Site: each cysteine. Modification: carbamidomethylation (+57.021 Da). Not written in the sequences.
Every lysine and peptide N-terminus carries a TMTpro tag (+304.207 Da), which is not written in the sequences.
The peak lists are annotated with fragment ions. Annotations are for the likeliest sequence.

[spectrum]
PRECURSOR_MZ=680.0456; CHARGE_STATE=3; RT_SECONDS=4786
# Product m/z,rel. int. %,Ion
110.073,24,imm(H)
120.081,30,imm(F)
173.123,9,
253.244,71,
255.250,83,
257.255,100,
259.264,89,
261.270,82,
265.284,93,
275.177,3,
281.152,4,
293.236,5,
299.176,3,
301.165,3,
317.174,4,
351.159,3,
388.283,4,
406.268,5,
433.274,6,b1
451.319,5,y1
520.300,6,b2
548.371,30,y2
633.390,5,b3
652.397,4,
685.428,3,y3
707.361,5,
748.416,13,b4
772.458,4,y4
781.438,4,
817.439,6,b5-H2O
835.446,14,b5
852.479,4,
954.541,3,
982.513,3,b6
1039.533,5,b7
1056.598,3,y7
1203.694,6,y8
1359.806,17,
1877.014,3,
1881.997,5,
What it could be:
1. QSIDSFGQVSHPK [99%]
Mods: only the fixed ones; Chemical formula: C78[13C]14H146N20[15N]4O27; Calculated mass: 2037.1140 Da; Matched intensity: 21%; Bonds covered: 11 of 12; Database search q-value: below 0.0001; Neutral mass: 2037.115 Da; Order taken from the database: Q8-V9

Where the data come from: The sample derives from Cricetulus griseus. The peptides result from digestion with trypsin. Recorded on timsTOF Pro.